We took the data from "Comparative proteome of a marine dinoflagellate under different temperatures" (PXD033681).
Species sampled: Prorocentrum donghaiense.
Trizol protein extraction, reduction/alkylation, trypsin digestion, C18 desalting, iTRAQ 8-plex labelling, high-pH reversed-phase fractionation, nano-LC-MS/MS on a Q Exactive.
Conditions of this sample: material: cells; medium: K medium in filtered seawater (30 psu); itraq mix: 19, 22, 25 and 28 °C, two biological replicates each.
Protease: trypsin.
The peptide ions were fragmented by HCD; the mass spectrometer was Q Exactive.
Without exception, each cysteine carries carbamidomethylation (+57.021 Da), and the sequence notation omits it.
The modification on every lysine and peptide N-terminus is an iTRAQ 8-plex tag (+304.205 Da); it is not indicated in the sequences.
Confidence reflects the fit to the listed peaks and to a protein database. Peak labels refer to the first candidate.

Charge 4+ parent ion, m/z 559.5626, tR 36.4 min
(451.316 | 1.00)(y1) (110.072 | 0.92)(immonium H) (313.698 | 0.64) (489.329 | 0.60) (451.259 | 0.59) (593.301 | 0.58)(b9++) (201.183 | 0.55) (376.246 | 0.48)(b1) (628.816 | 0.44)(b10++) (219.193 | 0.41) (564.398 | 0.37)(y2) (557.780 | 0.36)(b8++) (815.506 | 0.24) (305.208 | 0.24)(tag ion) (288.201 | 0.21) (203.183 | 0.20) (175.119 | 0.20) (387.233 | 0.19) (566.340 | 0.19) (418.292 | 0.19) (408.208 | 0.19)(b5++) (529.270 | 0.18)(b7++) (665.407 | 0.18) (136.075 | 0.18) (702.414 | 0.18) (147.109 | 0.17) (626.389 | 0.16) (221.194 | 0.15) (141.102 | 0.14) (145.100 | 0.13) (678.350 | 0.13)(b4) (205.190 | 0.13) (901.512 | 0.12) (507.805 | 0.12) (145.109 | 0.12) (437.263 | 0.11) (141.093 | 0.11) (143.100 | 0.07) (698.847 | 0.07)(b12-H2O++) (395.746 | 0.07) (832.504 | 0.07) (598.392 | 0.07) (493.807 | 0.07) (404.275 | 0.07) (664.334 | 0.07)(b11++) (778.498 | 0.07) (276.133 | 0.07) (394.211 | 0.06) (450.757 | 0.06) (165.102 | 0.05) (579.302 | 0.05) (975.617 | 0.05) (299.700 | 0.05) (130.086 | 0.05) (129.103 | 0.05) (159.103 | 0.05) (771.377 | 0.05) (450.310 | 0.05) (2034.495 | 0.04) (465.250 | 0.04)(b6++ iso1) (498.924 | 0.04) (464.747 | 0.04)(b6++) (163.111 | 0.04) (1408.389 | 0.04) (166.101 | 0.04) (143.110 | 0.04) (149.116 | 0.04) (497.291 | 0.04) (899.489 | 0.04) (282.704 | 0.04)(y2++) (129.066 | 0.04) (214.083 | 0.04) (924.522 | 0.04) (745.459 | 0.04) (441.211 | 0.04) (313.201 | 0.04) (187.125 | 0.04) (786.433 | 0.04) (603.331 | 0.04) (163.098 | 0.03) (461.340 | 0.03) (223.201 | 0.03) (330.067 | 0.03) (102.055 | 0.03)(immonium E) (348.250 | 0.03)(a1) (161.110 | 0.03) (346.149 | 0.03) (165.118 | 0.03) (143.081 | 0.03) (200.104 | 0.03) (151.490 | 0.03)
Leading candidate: ANMGHLEGAAASSGLLK (99%)
Modified residues: only the fixed ones | Elemental formula: C82[13C]14H163N27[15N]2O29S | Theoretical neutral mass: 2234.2303 Da | Mass error: -4.0 ppm | Backbone bonds with an ion: 11 of 16 | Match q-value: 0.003 | Measured neutral mass: 2234.221 Da | Stretches of unproven order: N2-G4, S12-L15